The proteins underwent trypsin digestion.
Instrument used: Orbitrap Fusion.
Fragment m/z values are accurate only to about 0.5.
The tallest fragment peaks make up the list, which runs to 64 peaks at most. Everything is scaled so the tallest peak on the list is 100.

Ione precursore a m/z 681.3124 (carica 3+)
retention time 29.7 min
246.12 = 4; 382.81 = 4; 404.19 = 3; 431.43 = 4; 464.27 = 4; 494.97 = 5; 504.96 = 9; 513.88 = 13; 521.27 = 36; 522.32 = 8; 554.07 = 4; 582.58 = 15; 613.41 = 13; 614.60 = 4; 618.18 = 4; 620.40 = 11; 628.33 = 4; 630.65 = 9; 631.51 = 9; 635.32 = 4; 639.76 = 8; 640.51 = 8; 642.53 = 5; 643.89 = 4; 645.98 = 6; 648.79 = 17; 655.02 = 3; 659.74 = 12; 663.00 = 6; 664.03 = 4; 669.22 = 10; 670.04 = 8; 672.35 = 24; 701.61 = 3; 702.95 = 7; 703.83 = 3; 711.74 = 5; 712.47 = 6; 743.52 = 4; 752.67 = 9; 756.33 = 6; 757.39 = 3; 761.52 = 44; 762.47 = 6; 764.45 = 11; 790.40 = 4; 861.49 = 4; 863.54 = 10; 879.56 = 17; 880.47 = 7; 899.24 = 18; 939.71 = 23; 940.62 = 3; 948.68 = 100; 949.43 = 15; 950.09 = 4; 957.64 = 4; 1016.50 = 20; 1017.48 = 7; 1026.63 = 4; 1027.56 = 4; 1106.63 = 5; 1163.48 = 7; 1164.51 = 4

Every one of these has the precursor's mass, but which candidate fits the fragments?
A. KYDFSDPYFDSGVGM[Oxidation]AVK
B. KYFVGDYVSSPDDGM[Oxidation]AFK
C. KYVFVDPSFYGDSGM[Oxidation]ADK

It's A: KYDFSDPYFDSGVGM[Oxidation]AVK. Counting the matched b and y ions gives 23 for A, 3 for B and 7 for C.

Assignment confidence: very high
Fragment assignments: y8++ at 382.81; y4 at 464.27; y10-H2O++ at 504.96; y10++ at 513.88; y5 at 521.27; y5 isotope at 522.32; b9++ at 582.58; a5 at 613.41; y6 at 620.40; b10++ at 639.76; y12++ at 643.89; y13++ at 701.61; b6 at 756.33; b6 isotope at 757.39; b13++ at 761.52; y8 at 764.45; y9-H2O at 861.49; b15++ at 863.54; y9 at 879.56; y9 isotope at 880.47; b16++ at 899.24; b17-H2O++ at 939.71; b17++ at 948.68; y17++ at 957.64; b8 at 1016.50; b8 isotope at 1017.48; y10 at 1026.63; y10 isotope at 1027.56; b9 at 1163.48; b9 isotope at 1164.51